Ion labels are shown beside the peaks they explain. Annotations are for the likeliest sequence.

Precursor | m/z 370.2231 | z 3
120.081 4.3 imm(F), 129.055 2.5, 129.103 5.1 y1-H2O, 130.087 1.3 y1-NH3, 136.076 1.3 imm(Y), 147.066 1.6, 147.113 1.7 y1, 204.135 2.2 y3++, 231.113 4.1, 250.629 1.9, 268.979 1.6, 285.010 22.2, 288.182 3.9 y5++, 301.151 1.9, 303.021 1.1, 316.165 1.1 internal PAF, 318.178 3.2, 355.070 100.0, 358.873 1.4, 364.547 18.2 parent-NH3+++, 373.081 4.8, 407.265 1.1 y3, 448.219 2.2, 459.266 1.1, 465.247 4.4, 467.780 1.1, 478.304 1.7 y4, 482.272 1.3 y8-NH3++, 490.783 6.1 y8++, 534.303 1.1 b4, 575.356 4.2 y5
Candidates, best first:
1) KYNKPAFLK (secure)
Mods: none; Elemental formula: C54H85N13O12; Matched intensity: 26%; Protein: Ubiquitin-conjugating enzyme E2 T (UBE2T, Q9NPD8); Order not shown by the fragments: Y2-K4, F7-L8

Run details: Species sampled: Homo sapiens. Fragmentation | HCD.